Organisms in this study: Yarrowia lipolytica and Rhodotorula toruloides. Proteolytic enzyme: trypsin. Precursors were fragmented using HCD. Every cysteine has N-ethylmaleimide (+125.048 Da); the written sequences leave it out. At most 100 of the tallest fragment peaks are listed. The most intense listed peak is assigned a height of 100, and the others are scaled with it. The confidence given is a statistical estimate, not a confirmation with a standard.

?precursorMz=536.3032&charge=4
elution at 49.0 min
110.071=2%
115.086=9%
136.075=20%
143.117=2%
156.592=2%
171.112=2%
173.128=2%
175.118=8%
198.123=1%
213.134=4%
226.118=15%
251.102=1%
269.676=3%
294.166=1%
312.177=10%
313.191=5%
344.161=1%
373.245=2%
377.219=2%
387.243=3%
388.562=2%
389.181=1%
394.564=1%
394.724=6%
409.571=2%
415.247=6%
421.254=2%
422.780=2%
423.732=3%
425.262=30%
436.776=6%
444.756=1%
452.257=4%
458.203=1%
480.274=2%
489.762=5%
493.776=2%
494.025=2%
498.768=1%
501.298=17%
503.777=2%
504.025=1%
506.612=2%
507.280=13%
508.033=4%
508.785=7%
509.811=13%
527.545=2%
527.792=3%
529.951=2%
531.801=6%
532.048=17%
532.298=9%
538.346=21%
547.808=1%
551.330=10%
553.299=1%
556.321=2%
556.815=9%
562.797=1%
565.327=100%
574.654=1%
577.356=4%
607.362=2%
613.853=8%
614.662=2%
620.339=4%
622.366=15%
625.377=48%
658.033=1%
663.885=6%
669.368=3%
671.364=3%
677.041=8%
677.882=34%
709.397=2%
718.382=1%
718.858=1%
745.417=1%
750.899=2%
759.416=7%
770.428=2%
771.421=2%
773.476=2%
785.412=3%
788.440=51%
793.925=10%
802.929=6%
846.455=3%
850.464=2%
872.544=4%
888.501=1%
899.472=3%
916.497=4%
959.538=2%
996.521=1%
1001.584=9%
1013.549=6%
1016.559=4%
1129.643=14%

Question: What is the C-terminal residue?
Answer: R (arginine).

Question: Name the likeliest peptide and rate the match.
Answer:
- LGLHRPVVEQPQYSILHR - 0.99

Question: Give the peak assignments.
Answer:
ion	m/z
imm. H	110.071
imm. Y	136.075
a2	143.117
y2++	156.592
b2	171.112
y1	175.118
internal QP-CO	198.123
y3++	213.134
internal QP	226.118
internal YS	251.102
y4++	269.676
y2-H2O	294.166
y2	312.177
y5++	313.191
b10+++	377.219
b7++	387.243
internal PQY	389.181
y6++	394.724
b11+++	409.571
b4	421.254
y3	425.262
b8++	436.776
b12+++	452.257
y16++++	493.776
y16++++ iso1	494.025
y8-NH3++	498.768
b9++	501.298
b13+++	506.612
y8++	507.280
y17++++	508.033
parent-H2O++++	531.801
parent-NH3++++	532.048
parent-NH3++++ iso1	532.298
y4	538.346
internal PVVEQ	553.299
b10-H2O++	556.321
b10-NH3++	556.815
y9-NH3++	562.797
b10++	565.327
y14+++	574.654
b5	577.356
y5-H2O	607.362
b11++	613.853
y15+++	620.339
y5	625.377
y16+++	658.033
b12-NH3++	669.368
y17+++	677.041
b12++	677.882
b13-NH3++	750.899
b13++	759.416
y6-H2O	770.428
y6-NH3	771.421
b7	773.476
y6	788.440
b14-H2O++	793.925
b14++	802.929
b15-H2O++	850.464
b8	872.544
y7-NH3	899.472
y7	916.497
y8-NH3	996.521
b9	1001.584
y8	1013.549
b10	1129.643